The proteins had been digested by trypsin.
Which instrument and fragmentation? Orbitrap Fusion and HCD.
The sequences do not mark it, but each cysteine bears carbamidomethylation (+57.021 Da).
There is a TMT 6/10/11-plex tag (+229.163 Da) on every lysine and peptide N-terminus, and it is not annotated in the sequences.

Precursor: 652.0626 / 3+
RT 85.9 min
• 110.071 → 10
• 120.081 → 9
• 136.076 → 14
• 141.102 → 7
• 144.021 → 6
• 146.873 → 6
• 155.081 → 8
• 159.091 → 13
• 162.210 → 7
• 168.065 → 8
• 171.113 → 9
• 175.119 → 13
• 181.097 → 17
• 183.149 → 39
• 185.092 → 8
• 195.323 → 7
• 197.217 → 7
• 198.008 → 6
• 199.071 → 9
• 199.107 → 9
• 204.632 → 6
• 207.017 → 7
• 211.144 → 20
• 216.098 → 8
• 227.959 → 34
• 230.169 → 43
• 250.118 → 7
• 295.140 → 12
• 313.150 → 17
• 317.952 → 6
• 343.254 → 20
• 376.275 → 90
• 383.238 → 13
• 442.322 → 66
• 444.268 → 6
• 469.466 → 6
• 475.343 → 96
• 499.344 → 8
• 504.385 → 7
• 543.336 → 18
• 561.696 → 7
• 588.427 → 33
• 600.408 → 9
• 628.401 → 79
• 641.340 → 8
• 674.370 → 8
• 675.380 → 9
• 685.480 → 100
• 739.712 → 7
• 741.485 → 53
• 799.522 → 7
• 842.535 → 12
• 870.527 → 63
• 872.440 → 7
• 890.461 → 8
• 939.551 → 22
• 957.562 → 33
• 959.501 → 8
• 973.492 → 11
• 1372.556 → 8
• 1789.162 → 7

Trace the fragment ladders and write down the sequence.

The precursor at m/z 652.0626 with charge 3+ has a neutral mass of 1953.166 Da.

Starting from water plus a proton (19.018), the y series reads from the C-terminus:
y1 376.275: +357.257 = K(+229.16)
y2 475.343: +99.068 = V
y3 588.427: +113.084 = L/I
y4 685.480: +97.053 = P
y5 799.522: +114.042 = N
Remainder from the last y ion to MH+: 1154.65 = residues left unassigned

b series, reading in from the N-terminus, initial value a proton (1.007):
b1 343.254: +342.247 = L/I with the terminal +229.16
b2 442.322: +99.068 = V
b3 628.401: +186.079 = W
b4 741.485: +113.084 = L/I
b5 870.527: +129.042 = E
b6 957.562: +87.035 = S

From b 957.562, y 799.522 and the neutral mass: 198.10 = a gap that fits P + T (order open)

Result: LVWLES<198.10>NPLVK, incomplete where a mass is shown. Mass does not tell L from I, so L stands for either.

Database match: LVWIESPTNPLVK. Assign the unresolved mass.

198.10 Da is PT, whose residues add up to 198.100.
Total: 1953.170 Da calculated, 1953.166 Da from the precursor.

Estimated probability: 99%
Assignments:
376.28,y(1)
475.34,y(2)
588.43,y(3)
685.48,y(4)
799.52,y(5)
343.25,b(1)
442.32,b(2)
628.40,b(3)
741.49,b(4)
870.53,b(5)
957.56,b(6)
939.55,b(6)-H2O
600.41,a(3)
842.54,a(5)
171.11,int PT-CO
181.10,int PT-H2O
183.15,int PL-CO
185.09,int SP
199.11,int PT
211.14,int PL
216.10,int TN
295.14,int PTN-H2O
313.15,int PTN
159.09,imm. W
230.17,cleaved tag